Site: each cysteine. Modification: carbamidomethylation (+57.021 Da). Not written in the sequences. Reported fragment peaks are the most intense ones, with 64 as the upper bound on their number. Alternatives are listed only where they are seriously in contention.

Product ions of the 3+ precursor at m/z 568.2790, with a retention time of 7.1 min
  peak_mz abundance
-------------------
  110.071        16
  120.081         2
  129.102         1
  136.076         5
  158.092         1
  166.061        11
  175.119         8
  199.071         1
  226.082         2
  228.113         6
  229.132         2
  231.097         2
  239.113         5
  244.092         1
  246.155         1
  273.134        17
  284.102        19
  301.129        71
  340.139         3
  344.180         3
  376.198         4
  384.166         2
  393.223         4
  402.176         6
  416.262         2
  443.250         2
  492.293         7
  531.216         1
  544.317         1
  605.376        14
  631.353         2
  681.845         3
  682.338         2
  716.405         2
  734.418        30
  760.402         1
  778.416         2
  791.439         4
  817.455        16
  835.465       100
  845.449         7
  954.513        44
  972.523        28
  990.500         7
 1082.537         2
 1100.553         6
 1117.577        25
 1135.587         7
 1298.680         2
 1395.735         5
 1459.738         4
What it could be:
1) ENPPM[+15.9949]KPDFSQLQR 90%
Modifications: oxidation on M5 | Calculated monoisotopic mass: 1701.8145 Da | Backbone bonds with an ion: 8 of 13 | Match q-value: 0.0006 | Stretches of unproven order: E1-N2, P4-K6, P7-D8, L12-Q13
Annotation: 120.081: F immonium, 158.092: y_1-NH3, 175.119: y_1, 226.082: b_2-H2O, 244.092: b_2, 416.262: y_3, 544.317: y_4, 631.353: y_5, 681.845: y_11 2+, 760.402: y_6-H2O, 778.416: y_6, 990.500: y_8, 1298.680: y_11-CH4SO, 1395.735: y_12-CH4SO, 1459.738: y_12

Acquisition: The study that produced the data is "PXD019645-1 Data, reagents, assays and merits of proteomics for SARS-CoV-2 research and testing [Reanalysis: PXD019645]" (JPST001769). Proteins were proteolysed with trypsin. MS/MS acquired on Orbitrap Fusion Lumos.